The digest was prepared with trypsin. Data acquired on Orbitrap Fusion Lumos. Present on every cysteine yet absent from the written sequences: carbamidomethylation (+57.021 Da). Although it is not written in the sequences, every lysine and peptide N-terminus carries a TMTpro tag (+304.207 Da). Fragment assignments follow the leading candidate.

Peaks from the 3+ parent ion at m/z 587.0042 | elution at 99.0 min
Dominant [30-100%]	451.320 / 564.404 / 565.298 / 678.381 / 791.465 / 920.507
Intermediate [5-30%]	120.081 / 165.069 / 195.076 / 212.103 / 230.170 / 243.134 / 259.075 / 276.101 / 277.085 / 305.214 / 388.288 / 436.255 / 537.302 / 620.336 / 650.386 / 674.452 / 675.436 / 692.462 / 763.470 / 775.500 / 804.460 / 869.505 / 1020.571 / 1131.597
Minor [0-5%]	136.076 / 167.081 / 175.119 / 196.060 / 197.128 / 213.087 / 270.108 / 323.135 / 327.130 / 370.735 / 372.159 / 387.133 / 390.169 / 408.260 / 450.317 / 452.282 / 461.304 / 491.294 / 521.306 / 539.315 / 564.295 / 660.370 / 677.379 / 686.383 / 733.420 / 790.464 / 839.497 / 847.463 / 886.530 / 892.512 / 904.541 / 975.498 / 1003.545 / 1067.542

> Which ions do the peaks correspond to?
y1 (451.320), y2 (564.404), y3 (692.462), y4 (839.497), b1 (436.255), b2 (565.298), b3 (678.381), b4 (791.465), b5 (920.507), b6 (1067.542), y3-18 (674.452), y3-17 (675.436), y4-64 (775.500), y5-64 (904.541), b3-18 (660.370), b6-64 (1003.545), b7-64 (1131.597), a1 (408.260), a2 (537.302), a3 (650.386), a4 (763.470), a5 (892.512), internal EI (243.134), internal EM(+15.99)-18 (259.075), internal M(+15.99)Q (276.101), internal EM(+15.99) (277.085), internal LEM(+15.99)-18 (372.159), internal LEM(+15.99) (390.169), whole tag (305.214)

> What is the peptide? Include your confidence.
MEILEM(+15.99)QLK (99%)

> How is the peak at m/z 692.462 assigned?
m/z 692.462: y3, the last 3 residues (QLK), charge 1+.